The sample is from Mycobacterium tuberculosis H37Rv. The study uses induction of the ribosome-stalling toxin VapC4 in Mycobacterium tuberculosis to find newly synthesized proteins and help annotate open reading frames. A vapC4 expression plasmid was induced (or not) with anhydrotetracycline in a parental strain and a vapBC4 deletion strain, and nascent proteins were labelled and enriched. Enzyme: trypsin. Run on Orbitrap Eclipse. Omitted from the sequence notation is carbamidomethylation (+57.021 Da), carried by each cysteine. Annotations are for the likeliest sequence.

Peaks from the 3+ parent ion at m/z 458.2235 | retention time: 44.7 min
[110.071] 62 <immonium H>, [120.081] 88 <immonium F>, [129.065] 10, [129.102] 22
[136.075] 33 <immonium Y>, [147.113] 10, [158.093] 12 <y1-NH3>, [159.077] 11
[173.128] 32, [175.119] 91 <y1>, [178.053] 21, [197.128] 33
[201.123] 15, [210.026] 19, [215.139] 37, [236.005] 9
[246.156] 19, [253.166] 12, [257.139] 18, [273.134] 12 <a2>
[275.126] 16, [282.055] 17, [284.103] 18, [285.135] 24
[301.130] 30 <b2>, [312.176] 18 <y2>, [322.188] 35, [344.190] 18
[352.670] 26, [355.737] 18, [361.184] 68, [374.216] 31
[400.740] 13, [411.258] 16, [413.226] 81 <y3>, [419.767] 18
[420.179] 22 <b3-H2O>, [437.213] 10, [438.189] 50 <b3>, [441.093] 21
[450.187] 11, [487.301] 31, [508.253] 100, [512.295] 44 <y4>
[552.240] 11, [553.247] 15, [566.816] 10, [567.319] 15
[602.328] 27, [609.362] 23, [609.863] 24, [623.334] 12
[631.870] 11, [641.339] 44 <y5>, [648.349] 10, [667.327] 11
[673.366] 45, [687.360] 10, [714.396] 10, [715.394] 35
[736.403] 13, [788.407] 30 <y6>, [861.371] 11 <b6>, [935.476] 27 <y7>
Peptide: YHHFFEVTHR [99%]
Chemical formula: C65H85N19O15
Theoretical neutral mass: 1371.6473 Da
Bonds covered: 8 of 9
Source protein: Cyclopropane mycolic acid synthase 3 (pcaA, P9WPB3)
Residues: 147-156
Measured neutral mass: 1371.649 Da
Residues whose order the peaks leave open: Y1-H2
Probable second peptide in the scan: ELADIAQR (2+), giving y3 (374.22), y4 (487.30), y5 (602.33), y6 (673.37)